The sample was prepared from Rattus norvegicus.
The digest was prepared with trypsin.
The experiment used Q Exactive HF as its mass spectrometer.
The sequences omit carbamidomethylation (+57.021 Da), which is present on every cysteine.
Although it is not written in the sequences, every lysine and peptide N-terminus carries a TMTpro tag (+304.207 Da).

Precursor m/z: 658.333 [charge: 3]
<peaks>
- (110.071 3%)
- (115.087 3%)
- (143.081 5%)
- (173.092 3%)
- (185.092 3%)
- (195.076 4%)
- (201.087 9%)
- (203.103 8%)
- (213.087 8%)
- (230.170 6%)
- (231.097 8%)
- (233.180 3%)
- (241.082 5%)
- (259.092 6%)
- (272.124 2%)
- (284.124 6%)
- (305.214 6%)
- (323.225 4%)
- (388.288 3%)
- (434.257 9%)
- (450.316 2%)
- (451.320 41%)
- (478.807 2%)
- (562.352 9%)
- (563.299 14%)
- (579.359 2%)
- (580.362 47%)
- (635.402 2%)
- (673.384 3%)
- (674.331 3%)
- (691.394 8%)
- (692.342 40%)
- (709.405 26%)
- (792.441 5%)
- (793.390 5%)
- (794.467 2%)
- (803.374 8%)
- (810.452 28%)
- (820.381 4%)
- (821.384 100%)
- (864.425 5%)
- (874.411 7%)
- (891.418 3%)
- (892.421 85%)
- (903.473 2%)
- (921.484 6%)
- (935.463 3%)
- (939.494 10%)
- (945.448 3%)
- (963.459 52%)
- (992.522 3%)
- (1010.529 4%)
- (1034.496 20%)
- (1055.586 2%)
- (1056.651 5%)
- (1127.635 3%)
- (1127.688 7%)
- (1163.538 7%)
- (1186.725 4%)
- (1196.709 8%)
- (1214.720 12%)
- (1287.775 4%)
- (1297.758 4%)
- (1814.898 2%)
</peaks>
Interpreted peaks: 451.320 is y1 | 580.362 is y2 | 709.405 is y3 | 810.452 is y4 | 939.494 is y5 | 1010.529 is y6 | 434.257 is b1 | 563.299 is b2 | 692.342 is b3 | 821.384 is b4 | 892.421 is b5 | 963.459 is b6 | 1034.496 is b7 | 1163.538 is b8 | 562.352 is y2-H2O | 691.394 is y3-H2O | 792.441 is y4-H2O | 921.484 is y5-H2O | 992.522 is y6-H2O | 674.331 is b3-H2O | 803.374 is b4-H2O | 874.411 is b5-H2O | 945.448 is b6-H2O | 793.390 is a4 | 864.425 is a5 | 935.463 is a6 | 115.087 is int. AA-CO | 143.081 is int. AA | 173.092 is int. EA-CO | 201.087 is int. EA | 203.103 is int. ET-CO | 213.087 is int. ET-H2O | 231.097 is int. ET | 241.082 is int. EE-H2O | 259.092 is int. EE | 272.124 is int. EAA | 305.214 is cleaved tag
Rank 1: EEEEAAAETEEK 99%
PTMs: only the fixed ones; Molecular formula: C70[13C]14H135N15[15N]4O34; Monoisotopic mass: 1971.9770 Da; Cleavages seen: 11 of 11; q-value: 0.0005; Protein match: Protein flightless-1 homolog (Flii, Q5RKI5); Neutral mass: 1971.977 Da